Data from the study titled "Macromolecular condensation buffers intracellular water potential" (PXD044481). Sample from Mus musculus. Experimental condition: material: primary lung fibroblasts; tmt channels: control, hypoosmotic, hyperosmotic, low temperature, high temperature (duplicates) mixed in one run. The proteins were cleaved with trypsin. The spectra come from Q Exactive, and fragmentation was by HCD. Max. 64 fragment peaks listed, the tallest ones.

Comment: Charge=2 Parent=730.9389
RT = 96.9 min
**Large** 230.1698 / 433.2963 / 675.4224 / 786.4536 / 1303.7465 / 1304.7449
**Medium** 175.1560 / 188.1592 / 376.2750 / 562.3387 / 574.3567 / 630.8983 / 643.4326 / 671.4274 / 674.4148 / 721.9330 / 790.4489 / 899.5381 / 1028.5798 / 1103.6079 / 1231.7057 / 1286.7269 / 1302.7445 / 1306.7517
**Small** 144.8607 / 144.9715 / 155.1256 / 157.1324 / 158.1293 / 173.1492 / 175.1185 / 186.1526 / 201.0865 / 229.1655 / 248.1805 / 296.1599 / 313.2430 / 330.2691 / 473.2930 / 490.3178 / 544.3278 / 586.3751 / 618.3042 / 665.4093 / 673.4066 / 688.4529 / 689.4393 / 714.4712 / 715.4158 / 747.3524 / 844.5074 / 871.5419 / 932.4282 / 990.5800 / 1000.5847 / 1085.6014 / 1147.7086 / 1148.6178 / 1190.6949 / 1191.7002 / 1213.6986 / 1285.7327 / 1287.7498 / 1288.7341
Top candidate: [+42.0106]-ASLK[+229.1629]DLEGK[+229.1629]
Confidence in the match: 99%
Mods: acetylation on the N-terminus, a TMT 6/10/11-plex tag on K4 and a TMT 6/10/11-plex tag on K9; Elemental formula: C59[13C]8H115N13[15N]2O20; Theoretical neutral mass: 1459.8652 Da; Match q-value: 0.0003; From protein: Fatty acid-binding protein 5 (Fabp5, Q05816); Position in protein: 2-10; Observed mass: 1459.863 Da
Fragment annotation:
376.28,y1
433.30,y2
562.34,y3
675.42,y4
790.45,y5
1147.71,y6
574.36,y6²⁺
630.90,y7²⁺
674.41,y8²⁺
201.09,b2
671.43,b4
786.45,b5
899.54,b6
1028.58,b7
1085.60,b8
544.33,y3-H2O
665.41,y8-H2O²⁺
296.16,b3-H2O
643.43,a4
871.54,a6
1000.58,a7
721.93,precursor-H2O²⁺
473.29,int(K[+229.1629]D)
586.38,int(LK[+229.1629]D)
673.41,int(SLK[+229.1629]D)
715.42,int(K[+229.1629]DLE)
230.17,whole tag